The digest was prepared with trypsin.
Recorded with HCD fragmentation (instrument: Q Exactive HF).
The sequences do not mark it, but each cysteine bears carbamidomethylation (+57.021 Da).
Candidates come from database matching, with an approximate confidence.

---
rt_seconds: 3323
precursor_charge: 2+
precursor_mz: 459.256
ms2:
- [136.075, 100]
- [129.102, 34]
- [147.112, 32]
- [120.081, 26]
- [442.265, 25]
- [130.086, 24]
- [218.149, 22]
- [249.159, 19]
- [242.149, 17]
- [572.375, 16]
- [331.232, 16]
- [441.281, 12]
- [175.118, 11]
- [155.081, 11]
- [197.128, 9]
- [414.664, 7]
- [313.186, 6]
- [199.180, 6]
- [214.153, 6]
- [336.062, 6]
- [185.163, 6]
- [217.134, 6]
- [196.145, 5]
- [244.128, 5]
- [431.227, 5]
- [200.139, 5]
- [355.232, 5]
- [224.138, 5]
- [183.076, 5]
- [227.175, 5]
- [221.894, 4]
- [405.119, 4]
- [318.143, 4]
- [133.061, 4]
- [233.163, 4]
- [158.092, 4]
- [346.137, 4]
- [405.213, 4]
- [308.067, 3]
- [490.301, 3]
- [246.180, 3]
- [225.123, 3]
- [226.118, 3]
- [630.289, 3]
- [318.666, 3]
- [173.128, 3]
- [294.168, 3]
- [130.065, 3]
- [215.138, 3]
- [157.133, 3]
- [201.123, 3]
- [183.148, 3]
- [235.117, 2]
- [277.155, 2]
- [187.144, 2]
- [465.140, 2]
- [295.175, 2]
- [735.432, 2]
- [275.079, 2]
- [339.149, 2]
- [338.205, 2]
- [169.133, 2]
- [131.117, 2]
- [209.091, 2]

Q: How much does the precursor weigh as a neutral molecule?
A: By the relation M = (m/z − 1.00728) × 2, M is 916.497 Da.

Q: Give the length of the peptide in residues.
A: 8 amino acid residues.

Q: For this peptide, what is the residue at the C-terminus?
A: Lysine, K.

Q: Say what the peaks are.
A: y1-H2O at 129.10; y1-NH3 at 130.09; imm(Y) at 136.08; y1 at 147.11; a2 at 155.08; b2 at 183.08; y2-H2O at 200.14; y2-NH3 at 201.12; internal IQ-CO at 214.15; y2 at 218.15; internal IQ at 242.15; internal YI-CO at 249.16; internal YI at 277.16; internal QLA at 313.19; a3 at 318.14; y3 at 331.23; b3 at 346.14; internal IQL at 355.23; internal YIQ at 405.21; y4-H2O at 441.28; y4-NH3 at 442.27; y5 at 572.38; y6 at 735.43

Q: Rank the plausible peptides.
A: [Gln->pyro-Glu]-QAYIQLAK
Chance of being right: 99%

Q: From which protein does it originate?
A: Transcription factor A, mitochondrial (Tfam, P40630), residues 197 to 204.